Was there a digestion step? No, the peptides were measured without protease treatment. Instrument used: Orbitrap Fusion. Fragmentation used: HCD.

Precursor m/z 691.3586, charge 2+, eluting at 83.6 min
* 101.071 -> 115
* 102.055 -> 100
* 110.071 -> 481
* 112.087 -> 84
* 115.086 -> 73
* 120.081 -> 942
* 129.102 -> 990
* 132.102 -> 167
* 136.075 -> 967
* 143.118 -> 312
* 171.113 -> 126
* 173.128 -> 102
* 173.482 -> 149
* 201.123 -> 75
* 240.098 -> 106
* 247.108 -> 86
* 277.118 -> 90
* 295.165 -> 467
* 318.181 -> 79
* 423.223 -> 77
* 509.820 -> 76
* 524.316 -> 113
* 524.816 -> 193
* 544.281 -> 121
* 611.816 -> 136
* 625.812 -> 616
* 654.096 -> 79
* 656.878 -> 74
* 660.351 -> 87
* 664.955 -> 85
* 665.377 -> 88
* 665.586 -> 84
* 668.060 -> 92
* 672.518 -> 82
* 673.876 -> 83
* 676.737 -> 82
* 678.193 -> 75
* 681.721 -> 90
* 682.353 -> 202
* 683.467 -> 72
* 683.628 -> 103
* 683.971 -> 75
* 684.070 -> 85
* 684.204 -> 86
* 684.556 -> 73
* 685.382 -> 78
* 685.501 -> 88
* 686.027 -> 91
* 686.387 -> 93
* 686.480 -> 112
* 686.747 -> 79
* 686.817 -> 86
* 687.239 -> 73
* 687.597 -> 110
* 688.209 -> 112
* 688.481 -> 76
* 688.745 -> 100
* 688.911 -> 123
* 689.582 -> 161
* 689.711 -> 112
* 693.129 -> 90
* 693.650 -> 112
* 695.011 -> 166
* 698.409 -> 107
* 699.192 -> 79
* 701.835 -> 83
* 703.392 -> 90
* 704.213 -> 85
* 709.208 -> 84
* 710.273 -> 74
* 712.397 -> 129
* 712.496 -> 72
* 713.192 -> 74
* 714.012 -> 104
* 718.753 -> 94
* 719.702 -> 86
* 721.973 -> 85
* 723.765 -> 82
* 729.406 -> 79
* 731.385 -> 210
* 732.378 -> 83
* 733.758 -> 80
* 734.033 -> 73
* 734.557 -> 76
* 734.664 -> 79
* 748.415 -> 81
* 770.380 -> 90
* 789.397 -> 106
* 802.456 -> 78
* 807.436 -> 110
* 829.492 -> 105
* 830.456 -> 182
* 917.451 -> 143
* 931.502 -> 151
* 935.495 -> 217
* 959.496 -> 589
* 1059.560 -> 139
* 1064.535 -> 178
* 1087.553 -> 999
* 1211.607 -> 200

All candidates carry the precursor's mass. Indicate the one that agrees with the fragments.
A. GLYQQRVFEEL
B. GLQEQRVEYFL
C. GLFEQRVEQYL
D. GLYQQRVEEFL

C, i.e. GLFEQRVEQYL.

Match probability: 99%
Labelled peaks: [(101.071, "imm. Q"), (102.055, "imm. E"), (112.087, "imm. R-NH3"), (120.081, "imm. F"), (132.102, "y1"), (136.075, "imm. Y"), (143.118, "a2"), (171.113, "b2"), (277.118, "int(FE)"), (295.165, "y2"), (318.181, "b3"), (423.223, "y3"), (544.281, "b9++"), (625.812, "b10++"), (682.353, "parent-H2O++"), (703.392, "a6"), (731.385, "b6"), (802.456, "a7"), (807.436, "y6"), (830.456, "b7"), (931.502, "a8"), (935.495, "y7"), (959.496, "b8"), (1059.560, "a9"), (1064.535, "y8"), (1087.553, "b9"), (1211.607, "y9")]